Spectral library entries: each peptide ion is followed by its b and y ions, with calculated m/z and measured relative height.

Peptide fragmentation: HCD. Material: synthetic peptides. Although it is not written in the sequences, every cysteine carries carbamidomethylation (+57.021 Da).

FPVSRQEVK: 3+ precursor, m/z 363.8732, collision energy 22
471.772	100.0 <y8(2+)>
423.246	26.0 <y7(2+)>
246.181	7.0 <y2>
373.711	5.0 <y6(2+)>
147.113	4.0 <y1>
422.719	3.0 <b7(2+)>
245.128	2.0 <b2>
746.416	2.0 <y6>

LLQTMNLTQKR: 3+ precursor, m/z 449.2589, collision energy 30
532.320	100.0 <y4>
759.447	95.5 <y6>
496.271	86.4 <y8(2+)>
890.488	70.5 <y7>
560.301	61.4 <y9(2+)>
991.535	56.8 <y8>
645.404	54.5 <y5>
616.843	45.5 <y10(2+)>
175.119	43.2 <y1>
227.175	36.4 <b2>
445.747	34.1 <y7(2+)>
380.227	31.8 <y6(2+)>
431.272	29.5 <y3>
303.214	15.9 <y2>
323.206	4.5 <y5(2+)>

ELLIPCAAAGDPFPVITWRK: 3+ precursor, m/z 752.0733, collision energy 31
893.459	100.0 <y16(2+)>
243.134	89.0 <b2>
1143.667	71.0 <y9>
356.218	66.0 <b3>
899.546	44.0 <y7>
450.277	19.0 <y7(2+)>
590.341	16.0 <y4>
1315.716	14.0 <y11>
703.425	13.0 <y5>
572.337	10.0 <y9(2+)>
844.932	9.0 <y15(2+)>
1386.753	8.0 <y12>
950.001	7.0 <y17(2+)>
469.302	6.0 <b4>
764.917	6.0 <y14(2+)>
1258.694	6.0 <y10>
1528.827	6.0 <y14>
1457.790	5.0 <y13>
802.493	4.0 <y6>
303.214	2.0 <y2>
489.293	2.0 <y3>
729.399	2.0 <y13(2+)>
1046.615	2.0 <y8>
693.880	1.0 <y12(2+)>

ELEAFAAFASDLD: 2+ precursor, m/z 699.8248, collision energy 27
732.356	100.0 <b7>
247.129	76.0 <y2>
661.319	53.0 <b6>
879.425	52.0 <b8>
667.293	33.0 <y6>
950.462	31.0 <b9>
1152.521	26.0 <b11>
520.225	24.0 <y5>
590.282	23.0 <b5>
134.045	19.0 <y1>
449.188	19.0 <y4>
443.214	17.0 <b4>
372.177	12.0 <b3>

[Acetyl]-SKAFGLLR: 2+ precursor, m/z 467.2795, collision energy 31
676.414	100.0 <y6>
605.377	87.0 <y5>
458.309	35.0 <y4>
402.758	29.0 <y7(2+)>
329.182	18.0 <b3>
175.119	9.0 <y1>
258.145	7.0 <b2>
804.509	4.0 <y7>
288.203	3.0 <y2>
401.287	3.0 <y3>
476.250	3.0 <b4>

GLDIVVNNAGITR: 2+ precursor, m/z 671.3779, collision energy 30
844.464	100.0 <y8>
943.532	69.0 <y9>
286.140	63.0 <b3>
745.395	53.0 <y7>
399.224	26.0 <b4>
498.292	14.0 <b5>
631.352	13.0 <y6>
171.113	12.0 <b2>
446.272	10.0 <y4>
517.309	9.0 <y5>
1056.616	8.0 <y10>
1171.643	8.0 <y11>
276.167	7.0 <y2>
175.119	3.0 <y1>
597.361	3.0 <b6>
389.251	2.0 <y3>
422.735	2.0 <y8(2+)>
472.270	2.0 <y9(2+)>

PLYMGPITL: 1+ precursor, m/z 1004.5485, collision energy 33
374.207	100.0 <b3>
211.144	96.0 <b2>
443.286	23.0 <y4>
562.269	22.0 <b5>
233.150	18.0 <y2>
500.308	13.0 <y5>
659.322	11.0 <b6>
505.248	10.0 <b4>
631.348	10.0 <y6>
772.406	9.0 <b7>
873.454	5.0 <b8>
794.412	3.0 <y7>

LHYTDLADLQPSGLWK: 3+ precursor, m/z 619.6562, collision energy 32
687.382	100.0 <y6>
929.436	61.0 <b8>
743.372	25.0 <b6>
344.195	18.0 <y6(2+)>
630.288	17.0 <b5>
333.192	14.0 <y2>
814.409	14.0 <b7>
251.150	12.0 <b2>
590.330	10.0 <y5>
1042.520	9.0 <b9>
414.214	8.0 <b3>
815.441	8.0 <y7>
465.222	7.0 <b8(2+)>
147.113	6.0 <y1>
503.298	5.0 <y4>
1043.552	5.0 <y9>
407.708	4.0 <b7(2+)>
515.261	3.0 <b4>
928.525	3.0 <y8>
1170.579	3.0 <b10>
372.190	2.0 <b6(2+)>
446.276	2.0 <y3>
614.340	1.0 <y11(2+)>

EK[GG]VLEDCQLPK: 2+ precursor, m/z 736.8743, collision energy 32
1002.492	100.0 <y8>
244.166	89.0 <y2>
1101.561	74.0 <y9>
889.408	48.0 <y7>
372.188	43.0 <b2>
760.366	43.0 <y6>
645.339	27.0 <y5>
471.256	26.0 <b3>
147.113	15.0 <y1>
357.250	14.0 <y3>
672.353	6.0 <y10(2+)>
584.340	5.0 <b4>

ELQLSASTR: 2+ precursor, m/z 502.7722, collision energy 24
521.268	100.0 <y5>
634.352	66.0 <y6>
762.410	34.0 <y7>
434.236	31.0 <y4>
363.199	19.0 <y3>
371.193	18.0 <b3>
381.709	16.0 <y7(2+)>
243.134	10.0 <b2>
276.167	4.0 <y2>
484.277	4.0 <b4>
175.119	2.0 <y1>
261.138	2.0 <y5(2+)>
571.309	2.0 <b5>

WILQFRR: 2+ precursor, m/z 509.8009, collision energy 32
175.119	100.0 <y1>
719.431	83.0 <y5>
300.171	59.6 <b2>
360.219	44.7 <y5(2+)>
416.761	40.4 <y6(2+)>
844.483	36.2 <b6>
606.347	25.5 <y4>
832.515	19.2 <y6>
478.288	17.0 <y3>
413.255	10.6 <b3>
303.677	6.4 <y4(2+)>
331.220	4.3 <y2>
541.313	4.3 <b4>
688.382	4.3 <b5>

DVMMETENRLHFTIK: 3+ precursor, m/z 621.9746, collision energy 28
825.411	100.0 <y13(2+)>
759.890	62.0 <y12(2+)>
694.370	34.0 <y11(2+)>
215.103	27.0 <b2>
629.849	14.0 <y10(2+)>
147.113	9.0 <y1>
346.143	9.0 <b3>
260.197	4.0 <y2>
361.245	3.0 <y3>
508.313	3.0 <y4>
579.325	3.0 <y9(2+)>
514.804	2.0 <y8(2+)>

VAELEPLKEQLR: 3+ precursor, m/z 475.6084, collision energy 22
627.856	100.0 <y10(2+)>
663.375	85.0 <y11(2+)>
171.113	20.0 <b2>
563.335	17.0 <y9(2+)>
442.272	11.0 <y7(2+)>
506.793	4.0 <y8(2+)>
300.155	3.0 <b3>
883.536	3.0 <y7>
545.304	1.0 <y4>

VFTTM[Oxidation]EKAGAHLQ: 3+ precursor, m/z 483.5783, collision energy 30
601.795	100.0 <y11(2+)>
147.076	53.0 <y1>
675.330	51.0 <y12(2+)>
551.271	30.0 <y10(2+)>
260.160	28.0 <y2>
247.144	25.0 <b2>
500.748	22.0 <y9(2+)>
596.315	18.0 <y6>
525.278	13.0 <y5>
853.453	10.0 <y8>
397.219	9.0 <y3>
724.410	9.0 <y7>
468.257	5.0 <y4>
1000.488	5.0 <y9>
348.192	2.0 <b3>